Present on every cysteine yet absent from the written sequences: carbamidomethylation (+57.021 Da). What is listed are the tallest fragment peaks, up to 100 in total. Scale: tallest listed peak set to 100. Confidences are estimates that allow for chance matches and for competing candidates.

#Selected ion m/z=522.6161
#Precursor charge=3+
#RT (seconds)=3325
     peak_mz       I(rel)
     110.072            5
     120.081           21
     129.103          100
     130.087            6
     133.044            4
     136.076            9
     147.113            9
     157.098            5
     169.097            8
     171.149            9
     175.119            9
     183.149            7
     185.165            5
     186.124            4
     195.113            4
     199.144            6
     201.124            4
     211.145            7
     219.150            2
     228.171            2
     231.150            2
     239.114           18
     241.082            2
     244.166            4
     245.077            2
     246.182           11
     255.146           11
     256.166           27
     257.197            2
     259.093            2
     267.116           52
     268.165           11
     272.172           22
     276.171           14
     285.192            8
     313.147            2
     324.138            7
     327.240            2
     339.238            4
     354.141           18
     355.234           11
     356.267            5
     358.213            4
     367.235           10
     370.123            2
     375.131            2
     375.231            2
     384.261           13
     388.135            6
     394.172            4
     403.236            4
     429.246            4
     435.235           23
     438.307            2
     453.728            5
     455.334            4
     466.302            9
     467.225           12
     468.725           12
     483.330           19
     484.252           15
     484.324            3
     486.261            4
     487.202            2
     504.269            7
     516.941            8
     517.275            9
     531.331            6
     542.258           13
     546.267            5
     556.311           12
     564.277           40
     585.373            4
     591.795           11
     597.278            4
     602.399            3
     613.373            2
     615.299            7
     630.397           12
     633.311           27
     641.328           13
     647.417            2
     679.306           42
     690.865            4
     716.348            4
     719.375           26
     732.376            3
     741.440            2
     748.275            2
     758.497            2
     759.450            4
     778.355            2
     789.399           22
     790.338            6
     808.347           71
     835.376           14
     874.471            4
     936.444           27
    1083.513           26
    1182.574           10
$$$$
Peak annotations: 129.103: int(GV-CO) | 808.347: y6 | 679.306: y5 | 564.277: y4 | 936.444: y7 | 256.166: int(GVV) | 1083.513: y8 | 719.375: y12++ | 435.235: y3 | 272.172: y2 | 120.081: Imm-F | 483.330: b5 | 276.171: int(FK) | 641.328: y10++ | 384.261: b4 | 542.258: y8++ | 630.397: b6 | 468.725: y7++ | 255.146: y2-NH3 | 355.234: int(GVVV) | 591.795: y9++ | 268.165: b3-NH3 | 1182.574: y9 | 367.235: b4-NH3 | 171.149: int(VV-CO) | 466.302: b5-NH3 | 517.275: parent-NH3+++ 13C | 136.076: Imm-Y | 175.119: y1 | 516.941: parent-NH3+++ | 169.097: b2-NH3 | 285.192: b3 | 199.144: int(VV) | 790.338: y6-H2O | 546.267: y4-H2O | 157.098: int(GV) | 356.267: a4 | 455.334: a5 | 186.124: b2 | 690.865: y11++ | 602.399: a6 | 257.197: a3 | 758.497: b7 | 613.373: b6-NH3 | 245.077: int(ED)
Possible sequences:
* KGVVVFKEDEYPR | 0.99
PTMs: none
Elemental formula: C72H112N18O21
Calculated monoisotopic mass: 1564.8249 Da
Bond coverage: 12 of 12
Residues whose order the peaks leave open: none

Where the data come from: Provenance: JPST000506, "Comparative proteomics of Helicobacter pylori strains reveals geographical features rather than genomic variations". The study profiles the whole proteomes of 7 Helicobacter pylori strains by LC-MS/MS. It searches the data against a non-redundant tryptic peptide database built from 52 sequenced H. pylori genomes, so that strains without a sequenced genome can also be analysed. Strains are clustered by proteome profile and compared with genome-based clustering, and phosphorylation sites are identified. Experimental condition: organism: Helicobacter pylori. The protein sample was treated with trypsin for digestion.